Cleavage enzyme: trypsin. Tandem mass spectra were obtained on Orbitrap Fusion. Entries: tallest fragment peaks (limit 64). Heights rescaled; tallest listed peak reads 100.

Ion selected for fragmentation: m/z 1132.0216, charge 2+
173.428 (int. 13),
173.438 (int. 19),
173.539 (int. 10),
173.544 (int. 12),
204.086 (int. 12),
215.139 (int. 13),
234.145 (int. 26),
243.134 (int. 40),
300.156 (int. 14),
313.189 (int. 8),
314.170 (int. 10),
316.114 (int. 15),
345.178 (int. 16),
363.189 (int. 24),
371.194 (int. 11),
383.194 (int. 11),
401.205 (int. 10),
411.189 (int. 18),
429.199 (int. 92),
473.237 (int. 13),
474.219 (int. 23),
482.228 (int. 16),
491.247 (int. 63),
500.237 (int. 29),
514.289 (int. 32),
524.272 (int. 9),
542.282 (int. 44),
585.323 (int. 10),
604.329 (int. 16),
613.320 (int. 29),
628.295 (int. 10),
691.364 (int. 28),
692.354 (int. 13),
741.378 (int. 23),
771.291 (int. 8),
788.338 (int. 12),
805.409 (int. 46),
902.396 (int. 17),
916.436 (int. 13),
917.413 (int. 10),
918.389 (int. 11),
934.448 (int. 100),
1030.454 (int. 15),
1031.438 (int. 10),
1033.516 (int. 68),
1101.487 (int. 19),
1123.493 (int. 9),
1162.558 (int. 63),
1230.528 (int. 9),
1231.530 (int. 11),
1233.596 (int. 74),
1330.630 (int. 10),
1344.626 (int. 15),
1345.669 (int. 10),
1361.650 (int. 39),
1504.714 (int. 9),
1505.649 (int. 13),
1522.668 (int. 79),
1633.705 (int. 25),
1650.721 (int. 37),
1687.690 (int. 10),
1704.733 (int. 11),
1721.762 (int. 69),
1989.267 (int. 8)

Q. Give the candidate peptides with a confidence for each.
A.
1. LEADIAQC[Carboxymethyl]QAEVENSIQESK (confidence 99%)

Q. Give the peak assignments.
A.
- a2, 215.139
- y2, 234.145
- b2, 243.134
- int(ADI), 300.156
- int(IAQ), 313.189
- b3, 314.170
- int(EAD), 316.114
- y3-H2O, 345.178
- y3, 363.189
- int(IQE), 371.194
- a4, 401.205
- b4-H2O, 411.189
- b4, 429.199
- y4-H2O, 473.237
- y4-NH3, 474.219
- y4, 491.247
- a5, 514.289
- b5-H2O, 524.272
- b5, 542.282
- a6, 585.323
- y5, 604.329
- b6, 613.320
- y6, 691.364
- b7, 741.378
- y7, 805.409
- b8, 902.396
- y8-H2O, 916.436
- y8-NH3, 917.413
- y8, 934.448
- b9, 1030.454
- y9, 1033.516
- b10, 1101.487
- y10, 1162.558
- b11, 1230.528
- b11 iso1, 1231.530
- y11, 1233.596
- y12-NH3, 1344.626
- y12, 1361.650
- y13-NH3, 1505.649
- y13, 1522.668
- y14-NH3, 1633.705
- y14, 1650.721
- y15-NH3, 1704.733
- y15, 1721.762

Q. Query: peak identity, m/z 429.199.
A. The ion observed at m/z 429.199 is b4. It represents the first 4 residues (LEAD), charge 1+.